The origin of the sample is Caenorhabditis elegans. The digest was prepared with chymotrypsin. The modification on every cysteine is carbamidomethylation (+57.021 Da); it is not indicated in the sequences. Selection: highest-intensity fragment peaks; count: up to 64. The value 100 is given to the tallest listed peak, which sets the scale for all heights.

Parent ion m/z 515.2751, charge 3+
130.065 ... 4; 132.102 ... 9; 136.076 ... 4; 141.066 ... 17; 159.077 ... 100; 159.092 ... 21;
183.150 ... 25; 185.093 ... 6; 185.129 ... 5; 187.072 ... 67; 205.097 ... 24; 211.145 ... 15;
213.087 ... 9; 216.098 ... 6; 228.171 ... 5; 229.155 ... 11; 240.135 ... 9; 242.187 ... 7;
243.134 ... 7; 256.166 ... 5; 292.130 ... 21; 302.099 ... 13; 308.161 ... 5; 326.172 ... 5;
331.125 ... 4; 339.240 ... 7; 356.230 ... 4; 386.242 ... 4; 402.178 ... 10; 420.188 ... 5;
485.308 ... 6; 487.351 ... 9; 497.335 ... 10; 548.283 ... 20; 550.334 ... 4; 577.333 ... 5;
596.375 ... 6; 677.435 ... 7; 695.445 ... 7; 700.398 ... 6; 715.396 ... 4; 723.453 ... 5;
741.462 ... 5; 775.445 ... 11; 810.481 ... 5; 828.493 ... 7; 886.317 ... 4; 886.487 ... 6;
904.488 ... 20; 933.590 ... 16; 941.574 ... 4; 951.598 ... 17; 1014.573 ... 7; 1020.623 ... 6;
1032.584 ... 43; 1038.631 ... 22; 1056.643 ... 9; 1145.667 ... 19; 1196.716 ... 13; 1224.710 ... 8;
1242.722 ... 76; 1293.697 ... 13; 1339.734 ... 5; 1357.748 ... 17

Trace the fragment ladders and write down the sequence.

The precursor appears at m/z 515.2751 with charge 3+; its neutral mass is 1542.803 Da.

y fragments, read from the C-terminus, starting with one water and one proton (19.018):
y1 205.097: +186.079 = W
y2 292.130: +87.033 = S
y3 420.188: +128.058 = Q
y4 548.283: +128.095 = K
y6 775.445: +227.162 = possibly K + V (order not shown)
y7 904.488: +129.043 = E
y8 1032.584: +128.096 = K
y9 1145.667: +113.083 = L/I
y10 1242.722: +97.055 = P
y11 1357.748: +115.026 = D
Difference between MH+ and the last y ion: 186.06 = possibly W, or A + D, or E + G (order not shown)

b-ion ladder, read starting at the N-terminus, from a single proton (1.007):
b? 187.072: +186.065 = possibly W, or A + D, or E + G (order not shown)
b? 302.099: +115.027 = D
b? 1339.734: +1037.635 = residues left unassigned
Last b ion to whole peptide (MH+, less water): 186.07 = W

Reading, N- to C-terminus: <186.065>DPLKE<227.162>KQSW (unresolved stretches are given as masses). L stands for leucine or isoleucine, which have the same mass.

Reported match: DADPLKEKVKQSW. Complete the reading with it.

Gap 186.065 -> DA (186.064)
Gap 227.162 -> KV (227.163)
Whole peptide: calculated 1542.804 Da, measured 1542.803.

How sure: confident, 99%
Identified fragments: 159.08 -> a2, 159.09 -> imm W, 183.15 -> internal PL-CO, 185.09 -> internal DP-CO, 187.07 -> b2, 205.10 -> y1, 211.15 -> internal PL, 213.09 -> internal DP, 216.10 -> internal QS, 228.17 -> internal KV, 242.19 -> internal LK, 292.13 -> y2, 302.10 -> b3, 326.17 -> internal DPL, 339.24 -> internal PLK, 356.23 -> internal VKQ, 386.24 -> internal KEK, 402.18 -> y3-H2O, 420.19 -> y3, 485.31 -> internal KEKV, 548.28 -> y4, 596.38 -> internal PLKEK, 695.45 -> internal PLKEKV, 775.45 -> y6, 886.49 -> y7-H2O, 904.49 -> y7, 1014.57 -> y8-H2O, 1032.58 -> y8, 1145.67 -> y9, 1224.71 -> y10-H2O, 1242.72 -> y10, 1339.73 -> b12, 1357.75 -> y11